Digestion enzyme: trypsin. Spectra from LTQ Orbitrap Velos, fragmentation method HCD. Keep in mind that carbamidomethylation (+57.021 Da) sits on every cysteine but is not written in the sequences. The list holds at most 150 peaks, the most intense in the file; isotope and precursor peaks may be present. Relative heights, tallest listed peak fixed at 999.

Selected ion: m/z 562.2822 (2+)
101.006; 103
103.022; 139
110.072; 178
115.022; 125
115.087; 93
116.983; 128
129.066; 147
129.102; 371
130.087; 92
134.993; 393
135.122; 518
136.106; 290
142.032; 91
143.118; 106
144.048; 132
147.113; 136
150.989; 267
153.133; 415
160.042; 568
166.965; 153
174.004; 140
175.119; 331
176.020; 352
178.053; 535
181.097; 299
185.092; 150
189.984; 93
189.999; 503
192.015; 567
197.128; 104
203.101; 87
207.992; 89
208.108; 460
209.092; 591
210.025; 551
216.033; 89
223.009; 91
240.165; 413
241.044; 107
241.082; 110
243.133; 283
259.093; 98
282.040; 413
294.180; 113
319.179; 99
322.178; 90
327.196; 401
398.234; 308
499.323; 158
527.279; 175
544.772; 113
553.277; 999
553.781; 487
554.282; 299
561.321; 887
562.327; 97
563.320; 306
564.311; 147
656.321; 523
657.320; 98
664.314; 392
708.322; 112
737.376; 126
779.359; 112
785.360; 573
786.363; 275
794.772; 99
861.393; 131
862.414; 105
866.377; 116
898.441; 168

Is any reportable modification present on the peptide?
Yes. Modification(s): a heavy SILAC label on K10.

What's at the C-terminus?
Lysine, symbol K.

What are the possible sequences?
QPIEEEASSK(+6) - 0.99

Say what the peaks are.
135.12 (y1-H2O); 136.11 (y1-NH3); 153.13 (y1); 208.11 (b2-H2O); 209.09 (b2-NH3); 240.17 (y2); 322.18 (b3-NH3); 327.20 (y3); 398.23 (y4); 527.28 (y5); 553.28 (p-H2O 2+); 553.78 (p-H2O 2+ M+1); 554.28 (p-H2O 2+ M+2); 656.32 (y6); 657.32 (y6 M+1); 708.32 (b6-H2O); 779.36 (b7-H2O); 785.36 (y7); 786.36 (y7 M+1); 866.38 (b8-H2O); 898.44 (y8)

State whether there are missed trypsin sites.
There are none.

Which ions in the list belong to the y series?
y1, y2, y3, y4, y5, y6, y7 and y8.

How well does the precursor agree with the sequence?
m/z calculated: 562.2823. Resulting error: -0.1 ppm.